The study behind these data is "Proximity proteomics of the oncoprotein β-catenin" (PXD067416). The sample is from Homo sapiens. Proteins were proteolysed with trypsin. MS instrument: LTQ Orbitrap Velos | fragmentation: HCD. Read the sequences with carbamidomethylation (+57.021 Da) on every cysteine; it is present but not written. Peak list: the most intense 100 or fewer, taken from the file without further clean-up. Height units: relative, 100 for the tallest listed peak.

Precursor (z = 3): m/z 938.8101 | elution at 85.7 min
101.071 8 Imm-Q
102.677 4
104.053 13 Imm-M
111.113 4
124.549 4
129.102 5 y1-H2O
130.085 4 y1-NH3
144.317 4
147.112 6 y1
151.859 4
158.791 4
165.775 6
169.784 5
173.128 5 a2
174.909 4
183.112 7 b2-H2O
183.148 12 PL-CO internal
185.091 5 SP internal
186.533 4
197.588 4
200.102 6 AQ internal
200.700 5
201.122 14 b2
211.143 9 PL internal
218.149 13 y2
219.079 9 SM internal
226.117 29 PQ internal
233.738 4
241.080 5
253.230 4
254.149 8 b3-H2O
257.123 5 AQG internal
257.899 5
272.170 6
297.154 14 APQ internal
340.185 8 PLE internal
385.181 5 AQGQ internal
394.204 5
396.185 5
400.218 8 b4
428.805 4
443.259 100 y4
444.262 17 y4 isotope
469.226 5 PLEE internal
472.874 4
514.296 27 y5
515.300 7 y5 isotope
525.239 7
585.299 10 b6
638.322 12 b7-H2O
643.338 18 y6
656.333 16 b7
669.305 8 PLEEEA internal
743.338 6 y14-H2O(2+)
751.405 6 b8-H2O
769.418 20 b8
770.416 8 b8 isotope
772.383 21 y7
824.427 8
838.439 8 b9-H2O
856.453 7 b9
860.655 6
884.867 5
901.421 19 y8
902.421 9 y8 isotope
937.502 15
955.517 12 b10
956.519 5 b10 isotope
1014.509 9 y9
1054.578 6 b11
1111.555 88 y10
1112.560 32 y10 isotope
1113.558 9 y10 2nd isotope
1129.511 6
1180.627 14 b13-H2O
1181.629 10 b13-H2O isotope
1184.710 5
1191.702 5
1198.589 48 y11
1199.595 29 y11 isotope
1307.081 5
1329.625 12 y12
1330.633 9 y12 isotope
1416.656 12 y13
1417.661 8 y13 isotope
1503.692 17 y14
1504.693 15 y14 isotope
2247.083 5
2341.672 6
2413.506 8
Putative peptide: LSAQGQAISVVGSLSSMSPLEEEAPQAK
Conf.: firm, 99%
PTMs: none
Chemical formula: C119H200N32O44S
Calculated monoisotopic mass: 2813.4117 Da
Precursor mass error: -1.1 ppm
Cleavages seen: 21 of 27